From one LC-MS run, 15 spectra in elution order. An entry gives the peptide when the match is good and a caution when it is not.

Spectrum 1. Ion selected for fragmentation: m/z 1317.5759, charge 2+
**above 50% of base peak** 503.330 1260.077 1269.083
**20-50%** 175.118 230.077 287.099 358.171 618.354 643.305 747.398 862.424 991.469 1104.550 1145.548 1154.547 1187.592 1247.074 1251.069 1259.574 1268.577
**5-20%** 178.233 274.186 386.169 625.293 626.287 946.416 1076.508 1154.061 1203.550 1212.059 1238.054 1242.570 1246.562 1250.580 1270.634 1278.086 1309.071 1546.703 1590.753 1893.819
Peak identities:
- y(1), 175.118
- y(2), 274.186
- y(4), 503.330
- y(5), 618.354
- y(6), 747.398
- y(7), 862.424
- y(8), 991.469
- y(9), 1104.550
- b(2), 230.077
- b(3), 287.099
- b(4), 386.169
- b(6), 643.305
- b(9), 946.416
- y(10)-H3PO4, 1187.592
- y(14)-H3PO4, 1590.753
- y(21)-H3PO4^2, 1154.061
- b(6)-H2O, 625.293
- a(4), 358.171
- p-H3PO4^2, 1268.577
- p-NH3^2, 1309.071
- p-H3PO4^2 M+1, 1269.083
Candidate: NDGVKESSESTNTT[+79.9663]IEDEDTKVR
Conf.: uncertain
Other candidates: NDGVKESSES[+79.9663]TNTTIEDEDTKVR - outside chance; NDGVKESSESTNT[+79.9663]TIEDEDTKVR - outside chance; NDGVKESSEST[+79.9663]NTTIEDEDTKVR - outside chance
These differ only in where the modification sits.

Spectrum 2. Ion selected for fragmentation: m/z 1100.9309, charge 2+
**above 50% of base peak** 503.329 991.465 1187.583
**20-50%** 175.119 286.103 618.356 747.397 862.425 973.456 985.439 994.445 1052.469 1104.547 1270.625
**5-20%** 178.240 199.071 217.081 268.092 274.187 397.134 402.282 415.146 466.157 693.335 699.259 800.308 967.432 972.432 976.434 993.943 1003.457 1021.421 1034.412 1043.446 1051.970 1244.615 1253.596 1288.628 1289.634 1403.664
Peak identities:
- y(1), 175.119
- y(2), 274.187
- y(3), 402.282
- y(4), 503.329
- y(5), 618.356
- y(6), 747.397
- y(7), 862.425
- y(8), 991.465
- y(9), 1104.547
- b(2), 217.081
- y(8)-H2O, 973.456
- y(10)-H3PO4, 1187.583
- y(11)-H3PO4, 1288.628
- b(2)-H2O, 199.071
- b(3)-H2O, 286.103
- b(4)-H2O, 415.146
- y(11)-H3PO4 M+1, 1289.634
Candidate: ESSES[+79.9663]TNTT[+79.9663]IEDEDTKVR
Conf.: outside chance
Other candidates: ESS[+79.9663]ESTNTT[+79.9663]IEDEDTKVR - outside chance; ESSEST[+79.9663]NTT[+79.9663]IEDEDTKVR - outside chance
These differ only in where the modification sits.

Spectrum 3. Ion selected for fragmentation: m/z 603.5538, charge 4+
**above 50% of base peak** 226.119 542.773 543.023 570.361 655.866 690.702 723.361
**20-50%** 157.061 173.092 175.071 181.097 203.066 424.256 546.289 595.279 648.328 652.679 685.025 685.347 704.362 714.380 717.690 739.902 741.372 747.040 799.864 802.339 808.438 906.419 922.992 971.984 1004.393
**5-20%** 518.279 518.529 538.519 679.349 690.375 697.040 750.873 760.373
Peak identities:
- y(5), 570.361
- y(11)^2, 655.866
- y(16)^2, 971.984
- y(16)^3, 648.328
- y(18)^3, 723.361
- y(18)^4, 542.773
- y(19)^3, 747.040
- b(2), 173.092
- y(12)-H3PO4^2, 690.375
- y(14)-H3PO4^2, 808.438
- y(16)-H3PO4^2, 922.992
- b(3)-H2O, 226.119
- internal-PPTK, 424.256
- internal-PMRQVE, 741.372
- y(18)^4 M+1, 543.023
Candidate: ATAPQTQHVS[+79.9663]PMRQVEPPTKK
Conf.: probable

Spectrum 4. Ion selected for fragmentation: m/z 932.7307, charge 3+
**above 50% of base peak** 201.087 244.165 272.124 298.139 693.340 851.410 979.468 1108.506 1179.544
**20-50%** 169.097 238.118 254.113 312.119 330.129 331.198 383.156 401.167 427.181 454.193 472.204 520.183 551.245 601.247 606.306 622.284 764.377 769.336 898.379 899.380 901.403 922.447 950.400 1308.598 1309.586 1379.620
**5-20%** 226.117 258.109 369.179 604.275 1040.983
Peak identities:
- y(2), 244.165
- y(3), 331.198
- y(6), 606.306
- y(7), 693.340
- y(8), 764.377
- y(9), 851.410
- y(10), 922.447
- y(11), 979.468
- y(12), 1108.506
- y(13), 1179.544
- y(14), 1308.598
- y(15), 1379.620
- b(2), 201.087
- b(3), 272.124
- b(4), 401.167
- b(5), 472.204
- b(6), 601.247
- b(8), 769.336
- b(9), 898.379
- b(3)-H2O, 254.113
- b(4)-H2O, 383.156
- b(5)-H2O, 454.193
- internal-PA, 169.097
- internal-AEG, 258.109
- internal-AEP, 298.139
- internal-EAE-H2O, 312.119
- internal-EAE, 330.129
- internal-AEPA, 369.179
- internal-EAEP, 427.181
- internal-PSS[+79.9663]PA, 520.183
- b(9) M+1, 899.380
Candidate: EAAEAEPAEPSS[+79.9663]PAAEAEGASASSTSSPK
Conf.: favoured
Other candidates: EAAEAEPAEPS[+79.9663]SPAAEAEGASASSTSSPK - outside chance
These differ only in where the modification sits.

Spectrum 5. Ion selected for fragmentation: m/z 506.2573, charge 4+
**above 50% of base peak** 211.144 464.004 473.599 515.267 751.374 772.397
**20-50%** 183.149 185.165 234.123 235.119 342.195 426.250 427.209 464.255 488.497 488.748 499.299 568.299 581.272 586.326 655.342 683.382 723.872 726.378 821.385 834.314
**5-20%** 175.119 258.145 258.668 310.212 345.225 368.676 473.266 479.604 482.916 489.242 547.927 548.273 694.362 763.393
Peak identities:
- y(5), 655.342
- y(6), 726.378
- y(14)^2, 821.385
- y(14)^3, 547.927
- y(17)^4, 488.497
- y(2)-H2O, 258.145
- y(13)-H3PO4^2, 723.872
- y(14)-H3PO4^2, 772.397
- y(17)^4 M+1, 488.748
Candidate: APLVPHSGS[+79.9663]IEKAEIHEK
Conf.: outside chance
Other candidates: APLVPHS[+79.9663]GSIEKAEIHEK - outside chance
These differ only in where the modification sits.

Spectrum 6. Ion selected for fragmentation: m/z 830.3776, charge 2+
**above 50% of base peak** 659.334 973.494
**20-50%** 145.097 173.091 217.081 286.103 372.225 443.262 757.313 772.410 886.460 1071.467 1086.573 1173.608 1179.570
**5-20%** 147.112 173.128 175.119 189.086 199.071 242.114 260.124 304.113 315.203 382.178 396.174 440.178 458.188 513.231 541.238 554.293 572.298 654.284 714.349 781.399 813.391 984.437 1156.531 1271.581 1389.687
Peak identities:
- y(1), 147.112
- y(5), 541.238
- y(7), 757.313
- y(9), 984.437
- y(10), 1071.467
- y(12), 1271.581
- b(2), 173.091
- b(3), 260.124
- y(3)-H3PO4, 315.203
- y(4)-H3PO4, 372.225
- y(5)-H3PO4, 443.262
- y(6)-H3PO4, 572.298
- y(7)-H3PO4, 659.334
- y(9)-H3PO4, 886.460
- y(10)-H3PO4, 973.494
- y(11)-H3PO4, 1086.573
- y(12)-H3PO4, 1173.608
- y(14)-H3PO4, 1389.687
- b(3)-H2O, 242.114
- b(5)-H2O, 458.188
- a(2), 145.097
- internal-SE-CO, 189.086
- internal-SE-H2O, 199.071
- internal-SE, 217.081
- internal-SES-H2O, 286.103
- internal-SES, 304.113
Candidate: TASESISNLSEAGS[+79.9663]VK
Conf.: secure

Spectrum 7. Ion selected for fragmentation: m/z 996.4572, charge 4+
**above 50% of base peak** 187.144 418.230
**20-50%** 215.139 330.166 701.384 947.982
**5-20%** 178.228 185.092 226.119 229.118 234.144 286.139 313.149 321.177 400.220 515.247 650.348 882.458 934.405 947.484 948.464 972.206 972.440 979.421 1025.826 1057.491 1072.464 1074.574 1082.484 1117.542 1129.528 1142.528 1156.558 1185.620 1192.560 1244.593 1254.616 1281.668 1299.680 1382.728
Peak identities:
- y(2), 234.144
- y(3), 321.177
- y(4), 418.230
- y(7), 701.384
- y(11), 1074.574
- y(13), 1299.680
- y(13)^2, 650.348
- b(2), 215.139
- b(3), 330.166
- y(4)-H2O, 400.220
- y(12)-NH3, 1185.620
- y(13)-H2O, 1281.668
- y(14)-H3PO4, 1382.728
- a(2), 187.144
- internal-PS, 185.092
- internal-PQ, 226.119
- internal-ID, 229.118
- internal-DLG, 286.139
- internal-PQS, 313.149
Candidate: TIDLGAAAHYTGDKAS[+79.9663]PDQNASTHT[+79.9663]PQSSAKPSVPSSK
Conf.: outside chance
Other candidates: TIDLGAAAHYTGDKAS[+79.9663]PDQNAS[+79.9663]THTPQSSAKPSVPSSK - outside chance
These differ only in where the modification sits.

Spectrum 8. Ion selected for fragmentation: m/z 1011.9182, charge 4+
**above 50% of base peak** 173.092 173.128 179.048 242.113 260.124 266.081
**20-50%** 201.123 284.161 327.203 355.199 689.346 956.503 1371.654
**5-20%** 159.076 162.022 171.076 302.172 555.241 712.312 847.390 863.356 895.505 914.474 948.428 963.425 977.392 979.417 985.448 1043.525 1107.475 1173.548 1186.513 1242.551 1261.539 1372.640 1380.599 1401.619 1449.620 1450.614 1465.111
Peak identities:
- y(1), 179.048
- y(2), 266.081
- y(7), 863.356
- y(8), 977.392
- y(11), 1261.539
- y(13), 1449.620
- b(2), 173.092
- b(3), 260.124
- y(10)-H2O, 1186.513
- b(3)-H2O, 242.113
- b(4)-H2O, 355.199
- internal-AS, 159.076
- internal-SL-CO, 173.128
- internal-SL, 201.123
- internal-SLT-H2O, 284.161
- internal-SLT, 302.172
- y(13) M+1, 1450.614
Candidate: TASLTSAS[+79.9663]SVDGSRPQPC[+57.0215]AHSDSSEGMGQVNHTMEVSC[+57.0215]
Conf.: outside chance
Other candidates: TASLTSASS[+79.9663]VDGSRPQPC[+57.0215]AHSDSSEGMGQVNHTMEVSC[+57.0215] - outside chance; TASLTS[+79.9663]ASSVDGSRPQPC[+57.0215]AHSDSSEGMGQVNHTMEVSC[+57.0215] - outside chance; TASLTSASSVDGS[+79.9663]RPQPC[+57.0215]AHSDSSEGMGQVNHTMEVSC[+57.0215] - outside chance
These differ only in where the modification sits.

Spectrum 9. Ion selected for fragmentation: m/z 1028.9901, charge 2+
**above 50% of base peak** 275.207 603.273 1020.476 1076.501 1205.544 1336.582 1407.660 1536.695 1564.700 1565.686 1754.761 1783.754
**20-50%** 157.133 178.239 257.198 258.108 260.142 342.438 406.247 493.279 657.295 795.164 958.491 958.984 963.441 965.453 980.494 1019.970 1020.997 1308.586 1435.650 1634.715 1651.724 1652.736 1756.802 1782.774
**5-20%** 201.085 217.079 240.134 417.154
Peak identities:
- y(2), 275.207
- y(3), 406.247
- y(4), 493.279
- b(9), 1076.501
- b(10), 1205.544
- b(10)^2, 603.273
- b(11), 1336.582
- b(12), 1435.650
- b(13), 1564.700
- b(14), 1651.724
- b(15), 1782.774
- y(2)-H2O, 257.198
- y(16)-H2O^2, 963.441
- a(2), 157.133
- a(11), 1308.586
- a(12), 1407.660
- a(13), 1536.695
- a(15), 1754.761
- p-NH3^2, 1020.476
- internal-AE, 201.085
- internal-EQ, 258.108
- internal-MK, 260.142
- b(14) M+1, 1652.736
Candidate: LAEQAERYDEMVESMKK
Conf.: probable

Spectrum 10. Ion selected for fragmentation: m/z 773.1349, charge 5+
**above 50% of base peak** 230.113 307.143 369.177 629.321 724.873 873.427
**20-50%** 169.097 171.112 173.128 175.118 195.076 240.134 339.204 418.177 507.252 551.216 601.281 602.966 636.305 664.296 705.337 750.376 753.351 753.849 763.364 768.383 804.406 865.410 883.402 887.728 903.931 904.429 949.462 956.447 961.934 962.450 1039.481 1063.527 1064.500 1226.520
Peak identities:
- y(2), 307.143
- y(4), 551.216
- y(5), 664.296
- y(6), 763.364
- y(8), 949.462
- y(11)^2, 636.305
- y(13)^2, 753.351
- b(2), 230.113
- y(3)-H2O, 418.177
Candidate: TQS[+79.9663]IYDDKNHRESNSNQC[+57.0215]VYAAHNSVVIDEC[+57.0215]K
Conf.: uncertain
Other candidates: TQSIY[+79.9663]DDKNHRESNSNQC[+57.0215]VYAAHNSVVIDEC[+57.0215]K - outside chance; TQSIYDDKNHRESNS[+79.9663]NQC[+57.0215]VYAAHNSVVIDEC[+57.0215]K - outside chance; TQSIYDDKNHRES[+79.9663]NSNQC[+57.0215]VYAAHNSVVIDEC[+57.0215]K - outside chance
These differ only in where the modification sits.

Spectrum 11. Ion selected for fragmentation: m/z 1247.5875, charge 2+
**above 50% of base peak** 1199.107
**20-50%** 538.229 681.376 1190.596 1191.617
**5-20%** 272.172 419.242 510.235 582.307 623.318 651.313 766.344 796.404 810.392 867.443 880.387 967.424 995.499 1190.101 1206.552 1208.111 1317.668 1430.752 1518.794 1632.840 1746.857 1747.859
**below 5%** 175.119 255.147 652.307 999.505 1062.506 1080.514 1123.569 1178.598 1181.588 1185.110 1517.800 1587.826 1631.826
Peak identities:
- y(1), 175.119
- y(8), 810.392
- y(11), 1123.569
- b(5), 538.229
- a(5), 510.235
Candidate: GLSLS[+79.9663]RFSWGAEGQKPGFGYGGR
Conf.: outside chance
Other candidates: GLSLSRFS[+79.9663]WGAEGQKPGFGYGGR - outside chance; GLS[+79.9663]LSRFSWGAEGQKPGFGYGGR - outside chance
These differ only in where the modification sits.

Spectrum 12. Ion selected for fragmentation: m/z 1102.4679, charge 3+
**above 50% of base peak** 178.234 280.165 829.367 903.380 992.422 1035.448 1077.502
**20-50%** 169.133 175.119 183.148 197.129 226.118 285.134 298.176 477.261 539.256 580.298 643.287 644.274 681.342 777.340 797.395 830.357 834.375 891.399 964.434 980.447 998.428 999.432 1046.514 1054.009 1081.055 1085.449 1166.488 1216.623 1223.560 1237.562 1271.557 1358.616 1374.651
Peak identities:
- y(11), 777.340
- y(12), 834.375
- y(13), 891.399
- y(15), 1035.448
- y(16), 1166.488
- b(2), 285.134
- b(5), 643.287
- b(6), 829.367
- b(7), 992.422
- y(25)-H3PO4^2, 903.380
- a(7), 964.434
- internal-PVT-H2O, 280.165
- internal-PVT, 298.176
Candidate: HFTEQWYPVTLPTGSGGS[+79.9663]GGMGSGGGGGSGGGSGGK
Conf.: outside chance
Other candidates: HFTEQWYPVTLPTGS[+79.9663]GGSGGMGSGGGGGSGGGSGGK - outside chance; HFTEQWYPVT[+79.9663]LPTGSGGSGGMGSGGGGGSGGGSGGK - outside chance; HFTEQWYPVTLPT[+79.9663]GSGGSGGMGSGGGGGSGGGSGGK - outside chance
These differ only in where the modification sits.

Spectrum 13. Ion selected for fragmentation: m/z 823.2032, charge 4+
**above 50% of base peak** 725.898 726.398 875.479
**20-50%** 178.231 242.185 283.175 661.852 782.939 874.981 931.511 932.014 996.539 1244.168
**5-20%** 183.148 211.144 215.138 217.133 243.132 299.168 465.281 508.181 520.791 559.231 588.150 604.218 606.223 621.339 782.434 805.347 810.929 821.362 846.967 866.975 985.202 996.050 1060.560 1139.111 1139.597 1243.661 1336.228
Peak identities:
- y(9)^2, 520.791
- y(13)^2, 725.898
- y(14)^2, 782.434
- y(16)^2, 874.981
- y(17)^2, 931.511
- y(18)^2, 996.050
- y(19)^2, 1060.560
- y(23)^2, 1243.661
- b(2), 242.185
- b(28)^3, 996.539
- internal-KPG, 283.175
- internal-LGQ, 299.168
- y(13)^2 M+1, 726.398
- y(14)^2 M+1, 782.939
- y(17)^2 M+1, 932.014
- y(23)^2 M+1, 1244.168
Candidate: LKPGKS[+79.9663]LPLGVEELGQLPLAEGPC[+57.0215]GRPLRK
Conf.: probable

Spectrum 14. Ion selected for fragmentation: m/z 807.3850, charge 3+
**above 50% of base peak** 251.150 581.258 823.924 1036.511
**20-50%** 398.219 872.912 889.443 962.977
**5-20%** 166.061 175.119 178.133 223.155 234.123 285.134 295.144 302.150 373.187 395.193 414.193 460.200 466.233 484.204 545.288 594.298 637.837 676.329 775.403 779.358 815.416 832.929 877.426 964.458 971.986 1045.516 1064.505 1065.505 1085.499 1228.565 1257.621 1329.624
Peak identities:
- y(1), 175.119
- y(4), 594.298
- y(15)^2, 872.912
- y(18)^2, 1085.499
- b(2), 251.150
- b(3), 398.219
- b(4), 545.288
- b(5), 676.329
- y(7)-NH3, 877.426
- y(8)-NH3, 964.458
- y(11)-H3PO4^2, 637.837
- y(14)-H3PO4^2, 775.403
- y(15)-H3PO4^2, 823.924
- y(16)-H3PO4^2, 889.443
- y(17)-H3PO4^2, 962.977
- y(18)-H3PO4^2, 1036.511
- a(2), 223.155
- internal-HF, 285.134
- internal-FF, 295.144
- internal-PGF, 302.150
- internal-PGFA, 373.187
Candidate: LHFFMPGFAPLT[+79.9663]SRGSQQYR
Conf.: uncertain
Other candidates: LHFFMPGFAPLTS[+79.9663]RGSQQYR - uncertain; LHFFMPGFAPLTSRGS[+79.9663]QQYR - outside chance
These differ only in where the modification sits.

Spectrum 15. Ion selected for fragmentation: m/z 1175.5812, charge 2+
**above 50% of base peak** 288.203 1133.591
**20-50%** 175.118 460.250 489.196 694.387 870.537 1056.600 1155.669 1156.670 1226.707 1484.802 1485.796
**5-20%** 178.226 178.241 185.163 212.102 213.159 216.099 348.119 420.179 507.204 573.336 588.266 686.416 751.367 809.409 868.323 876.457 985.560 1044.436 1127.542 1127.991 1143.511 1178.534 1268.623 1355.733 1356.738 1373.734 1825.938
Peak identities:
- y(1), 175.118
- y(2), 288.203
- y(4), 460.250
- y(5), 573.336
- y(6), 686.416
- y(8), 870.537
- y(9), 985.560
- y(10), 1056.600
- y(11), 1155.669
- y(12), 1226.707
- y(13), 1355.733
- y(14), 1484.802
- b(2), 213.159
- a(2), 185.163
- internal-NT, 216.099
- y(11) M+1, 1156.670
- y(13) M+1, 1356.738
- y(14) M+1, 1485.796
Candidate: VLNTGS[+79.9663]DVEEAVADALLLGDIR
Conf.: uncertain
Other candidates: VLNT[+79.9663]GSDVEEAVADALLLGDIR - uncertain
These differ only in where the modification sits.

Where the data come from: This one is from Mus musculus. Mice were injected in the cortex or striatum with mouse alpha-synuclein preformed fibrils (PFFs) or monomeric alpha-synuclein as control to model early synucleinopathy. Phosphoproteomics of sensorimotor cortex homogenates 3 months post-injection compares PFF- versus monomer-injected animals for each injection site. Experimental condition: strain: C57; material: sensorimotor cortex homogenate; treatment: alpha-synuclein preformed fibrils; time: 3 months post-injection; extract: phosphopeptide enrichment (PolyMAC). Digestion was done with trypsin. Acquisition: HCD on Orbitrap Fusion Lumos.